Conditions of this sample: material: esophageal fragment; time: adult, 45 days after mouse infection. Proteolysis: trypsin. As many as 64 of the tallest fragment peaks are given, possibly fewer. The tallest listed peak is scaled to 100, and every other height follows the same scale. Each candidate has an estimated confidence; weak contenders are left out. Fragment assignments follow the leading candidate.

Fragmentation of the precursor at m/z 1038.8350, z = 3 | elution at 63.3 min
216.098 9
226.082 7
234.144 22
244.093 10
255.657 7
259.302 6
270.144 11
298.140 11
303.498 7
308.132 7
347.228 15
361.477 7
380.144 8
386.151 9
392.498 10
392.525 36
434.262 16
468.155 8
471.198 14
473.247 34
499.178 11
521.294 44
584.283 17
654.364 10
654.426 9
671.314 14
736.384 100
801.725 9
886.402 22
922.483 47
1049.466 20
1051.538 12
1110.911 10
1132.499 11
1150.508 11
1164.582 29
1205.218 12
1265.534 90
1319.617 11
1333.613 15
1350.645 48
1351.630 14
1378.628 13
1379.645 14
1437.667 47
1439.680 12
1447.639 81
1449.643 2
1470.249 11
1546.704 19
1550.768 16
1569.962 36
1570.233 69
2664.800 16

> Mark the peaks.
y2	234.14
y3	347.23
y4	434.26
y5	521.29
y7	736.38
y9	922.48
y11	1164.58
y13	1350.65
y14	1437.67
y15	1550.77
b4	471.20
b5	584.28
b6	671.31
b8	886.40
b9	1049.47
b10	1150.51
b11	1265.53
b12	1378.63
y13-NH3	1333.61
b10-H2O	1132.50
b13-H2O	1447.64
b14-H2O	1546.70
internal-NT	216.10
internal-EN-H2O	226.08
internal-EN	244.09
internal-YTD	380.14

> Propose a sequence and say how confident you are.
DFAHISNTYTDLSVLSGENQSVSQSSLSK
Certainty: high
Other possibilities: none

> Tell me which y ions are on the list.
y2, y3, y4, y5, y7, y9, y11, y13, y14 and y15.